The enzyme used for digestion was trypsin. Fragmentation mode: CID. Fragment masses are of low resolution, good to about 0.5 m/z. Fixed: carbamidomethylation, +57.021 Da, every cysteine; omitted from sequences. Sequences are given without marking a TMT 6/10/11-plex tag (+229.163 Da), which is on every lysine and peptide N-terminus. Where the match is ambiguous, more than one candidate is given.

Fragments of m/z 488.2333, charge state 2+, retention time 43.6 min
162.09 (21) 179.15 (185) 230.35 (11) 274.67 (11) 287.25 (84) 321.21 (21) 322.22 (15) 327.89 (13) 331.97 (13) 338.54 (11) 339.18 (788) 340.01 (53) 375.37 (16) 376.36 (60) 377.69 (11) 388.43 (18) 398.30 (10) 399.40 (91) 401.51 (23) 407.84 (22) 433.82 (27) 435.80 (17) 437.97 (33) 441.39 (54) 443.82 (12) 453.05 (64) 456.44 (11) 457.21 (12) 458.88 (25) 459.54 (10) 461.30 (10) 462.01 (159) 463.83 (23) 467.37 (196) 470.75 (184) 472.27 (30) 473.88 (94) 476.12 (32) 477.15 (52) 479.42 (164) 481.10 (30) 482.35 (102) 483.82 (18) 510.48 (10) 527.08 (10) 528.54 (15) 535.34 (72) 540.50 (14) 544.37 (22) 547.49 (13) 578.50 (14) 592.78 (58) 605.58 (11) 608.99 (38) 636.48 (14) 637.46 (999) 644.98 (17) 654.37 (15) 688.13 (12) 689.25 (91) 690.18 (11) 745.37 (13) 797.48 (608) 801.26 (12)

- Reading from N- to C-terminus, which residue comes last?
  C, cysteine.

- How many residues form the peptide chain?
  7 residues.

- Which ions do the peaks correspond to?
  y(1) at 179.15; y(2) at 339.18; y(4) at 535.34; y(6) at 689.25; b(1) at 287.25; b(3) at 441.39; b(5) at 637.46; b(6) at 797.48; y(1)-NH3 at 162.09; y(2)-H2O at 321.21; prec-H2O 2+ at 479.42; y(6) iso1 at 690.18

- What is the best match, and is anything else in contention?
  GPGPVCC
Confidence in the match: highly likely
Runners-up: -

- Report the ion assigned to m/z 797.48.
  It is b(6) at m/z 797.48: the first 6 residues (GPGPVC), charge 1+.

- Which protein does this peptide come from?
  Tectonin beta-propeller repeat-containing protein 1 (Tecpr1, Q80VP0), residues 1160 to 1166.

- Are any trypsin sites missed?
  None.

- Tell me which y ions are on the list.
  y1, y2, y4 and y6.